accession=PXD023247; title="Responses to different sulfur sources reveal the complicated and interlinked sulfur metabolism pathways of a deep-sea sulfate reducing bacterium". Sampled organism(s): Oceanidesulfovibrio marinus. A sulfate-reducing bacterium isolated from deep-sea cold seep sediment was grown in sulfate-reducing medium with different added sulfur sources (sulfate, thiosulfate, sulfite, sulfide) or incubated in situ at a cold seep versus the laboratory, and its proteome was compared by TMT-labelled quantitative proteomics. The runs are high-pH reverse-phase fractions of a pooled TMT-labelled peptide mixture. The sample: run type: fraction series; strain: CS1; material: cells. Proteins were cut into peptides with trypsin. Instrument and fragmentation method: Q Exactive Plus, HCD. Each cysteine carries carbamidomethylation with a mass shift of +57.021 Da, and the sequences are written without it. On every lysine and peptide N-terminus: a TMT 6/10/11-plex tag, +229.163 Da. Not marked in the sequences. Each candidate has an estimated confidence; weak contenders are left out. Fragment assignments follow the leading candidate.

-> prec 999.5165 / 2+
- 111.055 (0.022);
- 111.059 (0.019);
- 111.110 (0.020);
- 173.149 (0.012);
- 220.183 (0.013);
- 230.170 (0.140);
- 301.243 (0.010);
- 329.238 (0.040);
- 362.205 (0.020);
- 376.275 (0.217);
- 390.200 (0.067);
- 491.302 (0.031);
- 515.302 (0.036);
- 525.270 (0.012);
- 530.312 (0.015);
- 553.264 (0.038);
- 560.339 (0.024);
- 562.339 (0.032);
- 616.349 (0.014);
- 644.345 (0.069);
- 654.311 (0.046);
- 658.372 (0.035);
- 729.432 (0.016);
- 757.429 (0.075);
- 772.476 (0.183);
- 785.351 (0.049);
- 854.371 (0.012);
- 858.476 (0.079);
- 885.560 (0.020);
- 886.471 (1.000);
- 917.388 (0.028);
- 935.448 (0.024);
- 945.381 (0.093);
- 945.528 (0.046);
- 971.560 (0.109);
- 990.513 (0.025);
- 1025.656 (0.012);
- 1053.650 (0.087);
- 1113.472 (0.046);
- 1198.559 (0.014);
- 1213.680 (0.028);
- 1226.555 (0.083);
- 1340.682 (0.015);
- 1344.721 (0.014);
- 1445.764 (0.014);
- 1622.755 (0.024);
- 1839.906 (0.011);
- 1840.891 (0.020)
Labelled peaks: y1+ +K = 376.275, y2+ +D = 491.302, y3+ +A = 562.339, y5+ +PL = 772.476, y6+ +L = 885.560, y8+ +PA = 1053.650, y9+ +C = 1213.680, y10+ +M = 1344.721, y11+ +T = 1445.764, b1+ +C = 390.200, b2+ +Y = 553.264, b3+ +T = 654.311, b4+ +M = 785.351, b5+ +C = 945.381, b7+ +PA = 1113.472, b8+ +L = 1226.555, b12+ = 1622.755, a1+ = 362.205, a2+ = 525.270, a5+ = 917.388, a8+ = 1198.559, precursor-H2O++ = 990.513, intact tag = 230.170
Best hit: CYTMCPALPLADK (0.99)
PTMs: only the fixed ones
Elemental formula: C82[13C]8H146N18[15N]2O24S3
Monoisotopic mass: 1997.0190 Da
Explained intensity: 43%
Backbone bonds with an ion: 10 of 12
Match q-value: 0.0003
From protein: Dissimilatory-type sulfite reductase subunit beta (dsrB, A0A6P1ZKV4)
Protein positions: 264-276
Specificity: one end was not made by the enzyme
Order not fixed by the main ion series: P6-A7, P9-L10